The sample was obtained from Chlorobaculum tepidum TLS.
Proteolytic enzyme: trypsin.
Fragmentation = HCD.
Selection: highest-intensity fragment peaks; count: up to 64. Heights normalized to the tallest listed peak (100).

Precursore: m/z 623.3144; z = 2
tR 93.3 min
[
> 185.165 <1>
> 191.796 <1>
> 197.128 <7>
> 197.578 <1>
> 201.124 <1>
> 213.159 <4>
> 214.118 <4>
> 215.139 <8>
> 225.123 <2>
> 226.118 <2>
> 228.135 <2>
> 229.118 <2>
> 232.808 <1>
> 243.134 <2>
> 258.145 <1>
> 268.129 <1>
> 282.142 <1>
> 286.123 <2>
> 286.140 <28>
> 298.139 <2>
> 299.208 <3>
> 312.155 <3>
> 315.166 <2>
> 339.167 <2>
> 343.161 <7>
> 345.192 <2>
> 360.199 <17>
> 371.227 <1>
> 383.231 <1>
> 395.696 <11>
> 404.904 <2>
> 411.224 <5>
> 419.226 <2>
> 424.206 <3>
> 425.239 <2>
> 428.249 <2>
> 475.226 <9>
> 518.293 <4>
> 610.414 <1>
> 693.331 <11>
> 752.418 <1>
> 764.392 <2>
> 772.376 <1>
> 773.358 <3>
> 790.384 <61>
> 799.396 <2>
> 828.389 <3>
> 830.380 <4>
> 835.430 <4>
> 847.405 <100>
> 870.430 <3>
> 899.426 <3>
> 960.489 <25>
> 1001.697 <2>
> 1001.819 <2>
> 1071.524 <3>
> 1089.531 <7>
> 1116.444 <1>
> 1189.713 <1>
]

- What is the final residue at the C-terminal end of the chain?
  Arginine, symbol R.

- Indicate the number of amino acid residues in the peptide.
  Residues: 12.

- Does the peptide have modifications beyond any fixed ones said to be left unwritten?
  No modifications to list.

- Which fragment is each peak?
  847.41: y8 | 790.38: y7 | 286.14: b3 | 960.49: y9 | 360.20: y3 | 395.70: y7^2 | 693.33: y6 | 475.23: y4 | 215.14: EI-CO internal | 1089.53: y10 | 830.38: y8-NH3 | 424.21: y8^2 | 773.36: y7-NH3 | 225.12: EI-H2O internal | 226.12: GPA internal | 243.13: EI internal | 229.12: VE internal | 772.38: y7-H2O | 268.13: b3-H2O | 258.15: a3 | 201.12: VE-CO internal

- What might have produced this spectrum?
  #1 GVEIGPAFDNAR 99%

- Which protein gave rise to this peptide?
  Chorismate synthase (aroC, Q8KCI9), residues 261 to 272.

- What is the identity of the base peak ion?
  The peak at m/z 847.405 is the ion y8, which here means the last 8 residues (GPAFDNAR), charge 1+.

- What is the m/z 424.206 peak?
  m/z 424.206 represents y8^2, namely the last 8 residues (GPAFDNAR), charge 2+.

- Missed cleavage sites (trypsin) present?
  None present.